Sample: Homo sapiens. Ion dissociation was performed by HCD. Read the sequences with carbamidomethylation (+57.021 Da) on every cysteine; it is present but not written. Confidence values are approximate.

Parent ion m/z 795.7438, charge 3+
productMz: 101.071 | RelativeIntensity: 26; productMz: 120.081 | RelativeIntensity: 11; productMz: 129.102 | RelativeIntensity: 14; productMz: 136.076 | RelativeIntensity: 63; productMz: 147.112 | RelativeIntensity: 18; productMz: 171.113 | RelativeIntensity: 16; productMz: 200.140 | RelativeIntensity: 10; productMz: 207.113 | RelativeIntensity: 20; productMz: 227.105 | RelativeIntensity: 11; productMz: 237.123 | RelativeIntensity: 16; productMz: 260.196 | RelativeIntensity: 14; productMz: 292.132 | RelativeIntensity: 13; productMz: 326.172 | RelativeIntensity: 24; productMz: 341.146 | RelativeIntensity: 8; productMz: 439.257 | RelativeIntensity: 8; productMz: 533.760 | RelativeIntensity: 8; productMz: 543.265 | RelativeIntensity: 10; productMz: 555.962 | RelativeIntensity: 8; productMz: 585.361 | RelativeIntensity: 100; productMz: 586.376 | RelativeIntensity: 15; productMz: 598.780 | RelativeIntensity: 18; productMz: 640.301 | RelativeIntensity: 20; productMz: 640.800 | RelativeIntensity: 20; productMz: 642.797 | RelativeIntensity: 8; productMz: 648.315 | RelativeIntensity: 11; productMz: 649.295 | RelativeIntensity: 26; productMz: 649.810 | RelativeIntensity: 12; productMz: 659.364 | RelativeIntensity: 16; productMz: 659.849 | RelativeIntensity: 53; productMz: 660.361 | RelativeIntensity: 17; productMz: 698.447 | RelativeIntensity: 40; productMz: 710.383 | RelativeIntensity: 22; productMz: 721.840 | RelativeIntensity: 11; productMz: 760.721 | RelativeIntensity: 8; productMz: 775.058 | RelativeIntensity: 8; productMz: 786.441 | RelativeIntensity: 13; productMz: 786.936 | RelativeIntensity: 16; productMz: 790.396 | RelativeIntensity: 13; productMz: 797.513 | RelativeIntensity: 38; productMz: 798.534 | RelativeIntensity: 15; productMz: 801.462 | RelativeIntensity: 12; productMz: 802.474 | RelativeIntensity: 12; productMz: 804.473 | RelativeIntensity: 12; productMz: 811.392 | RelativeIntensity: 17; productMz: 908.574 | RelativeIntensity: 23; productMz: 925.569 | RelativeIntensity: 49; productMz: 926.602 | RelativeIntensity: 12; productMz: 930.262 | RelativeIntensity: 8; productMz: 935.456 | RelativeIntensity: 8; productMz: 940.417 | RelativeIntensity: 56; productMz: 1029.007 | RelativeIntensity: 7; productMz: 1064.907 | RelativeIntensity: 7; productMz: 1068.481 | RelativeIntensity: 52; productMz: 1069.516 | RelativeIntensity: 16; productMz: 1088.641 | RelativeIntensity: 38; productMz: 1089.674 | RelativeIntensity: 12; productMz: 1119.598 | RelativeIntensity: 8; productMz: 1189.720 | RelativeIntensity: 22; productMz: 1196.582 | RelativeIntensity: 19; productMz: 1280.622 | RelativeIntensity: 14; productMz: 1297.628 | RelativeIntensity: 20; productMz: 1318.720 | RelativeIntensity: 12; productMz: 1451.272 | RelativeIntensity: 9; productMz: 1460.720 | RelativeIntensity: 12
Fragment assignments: immonium Q = 101.07, y1-H2O = 129.10, immonium Y = 136.08, y1 = 147.11, a2 = 207.11, int. PE = 227.11, y2 = 260.20, int. QY = 292.13, int. PEV = 326.17, int. VIPE = 439.26, y5 = 585.36, b9 2+ = 598.78, b10-H2O 2+ = 640.30, b10-H2O 2+ M+1 = 640.80, b5 = 648.32, b10 2+ = 649.30, y11 2+ = 659.36, y6 = 698.45, y7 = 797.51, y8 = 925.57, b7 = 940.42, b8 = 1068.48, y9 = 1088.64
Proposed peptide: AYERQYEQQTYQVIPEVIK - 0.99
Molecular formula: C108H165N27O34; Calculated mass: 2384.2012 Da; Precursor error: +3.5 ppm; Explained intensity: 56%; Bonds covered: 11 of 18; From protein: Eukaryotic translation initiation factor 3 subunit L (EIF3L, Q9Y262); Residues: 35-53; Stretches of unproven order: A1-Q5, Y6-E7, P15-V17